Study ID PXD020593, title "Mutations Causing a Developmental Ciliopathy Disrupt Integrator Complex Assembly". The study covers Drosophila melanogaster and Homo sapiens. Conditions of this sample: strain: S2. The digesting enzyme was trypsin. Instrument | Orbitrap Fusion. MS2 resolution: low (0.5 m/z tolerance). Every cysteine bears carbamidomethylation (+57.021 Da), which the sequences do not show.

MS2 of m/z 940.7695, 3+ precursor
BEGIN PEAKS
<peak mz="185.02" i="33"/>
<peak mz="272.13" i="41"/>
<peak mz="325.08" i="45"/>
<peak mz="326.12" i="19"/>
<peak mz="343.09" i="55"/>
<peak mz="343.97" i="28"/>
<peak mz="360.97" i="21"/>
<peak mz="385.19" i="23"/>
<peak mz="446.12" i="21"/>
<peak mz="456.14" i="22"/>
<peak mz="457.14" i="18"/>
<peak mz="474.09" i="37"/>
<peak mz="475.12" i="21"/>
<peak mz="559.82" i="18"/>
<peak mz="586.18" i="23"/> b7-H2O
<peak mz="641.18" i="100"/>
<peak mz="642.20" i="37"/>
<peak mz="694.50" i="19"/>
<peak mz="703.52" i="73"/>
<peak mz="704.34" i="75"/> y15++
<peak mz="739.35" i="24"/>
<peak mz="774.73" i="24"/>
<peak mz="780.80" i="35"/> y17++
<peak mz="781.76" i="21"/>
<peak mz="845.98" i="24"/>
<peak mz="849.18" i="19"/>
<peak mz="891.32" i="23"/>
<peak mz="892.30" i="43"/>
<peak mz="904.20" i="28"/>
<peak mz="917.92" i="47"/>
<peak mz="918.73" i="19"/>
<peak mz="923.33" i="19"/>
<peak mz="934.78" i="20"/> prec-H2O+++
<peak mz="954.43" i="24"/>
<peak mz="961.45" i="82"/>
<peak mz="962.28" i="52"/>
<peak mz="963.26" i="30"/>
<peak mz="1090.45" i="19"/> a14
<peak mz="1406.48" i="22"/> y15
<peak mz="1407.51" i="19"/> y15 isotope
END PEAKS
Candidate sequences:
1. ASTGGDDSGANAGGAAPGSLAATNASIATSGDK | 0.60
2. SCSESWRRLSLDASAVDEEPCLPR | 0.15
3. other | 0.25
Another sequence also explains some of the peaks.
Neutral mass: 2819.287 Da